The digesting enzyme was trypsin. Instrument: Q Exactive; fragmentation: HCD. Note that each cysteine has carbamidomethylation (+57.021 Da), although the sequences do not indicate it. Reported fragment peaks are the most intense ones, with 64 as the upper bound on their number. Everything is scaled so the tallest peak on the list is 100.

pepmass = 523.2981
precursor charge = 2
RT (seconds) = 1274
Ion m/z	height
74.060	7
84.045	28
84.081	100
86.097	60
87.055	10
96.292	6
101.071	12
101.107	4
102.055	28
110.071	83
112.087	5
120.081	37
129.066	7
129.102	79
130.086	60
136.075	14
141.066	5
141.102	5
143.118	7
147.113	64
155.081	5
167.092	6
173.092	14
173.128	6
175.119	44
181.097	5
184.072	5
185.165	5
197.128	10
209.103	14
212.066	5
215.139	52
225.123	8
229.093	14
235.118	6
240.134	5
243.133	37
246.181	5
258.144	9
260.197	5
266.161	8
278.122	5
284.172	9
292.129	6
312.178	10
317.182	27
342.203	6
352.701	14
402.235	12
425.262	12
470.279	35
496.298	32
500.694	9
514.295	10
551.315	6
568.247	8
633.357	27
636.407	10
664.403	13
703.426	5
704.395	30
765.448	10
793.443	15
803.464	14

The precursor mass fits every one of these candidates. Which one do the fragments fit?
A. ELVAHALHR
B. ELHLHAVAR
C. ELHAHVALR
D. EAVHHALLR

Candidate A: ELVAHALHR. For the b and y ions, the match counts are 12 for A, 4 for B, 4 for C and 1 for D.

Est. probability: 0.99
Explained peaks:
mz,ion
175.119,y1
312.178,y2
425.262,y3
496.298,y4
633.357,y5
317.182,y5²⁺
704.395,y6
352.701,y6²⁺
803.464,y7
402.235,y7²⁺
243.133,b2
342.203,b3
225.123,b2-H2O
102.055,a1
215.139,a2
514.295,parent-H2O²⁺
209.103,int AH
84.045,imm(E-H2O)
86.097,imm(L/I)
110.071,imm(H)
112.087,imm(R-NH3)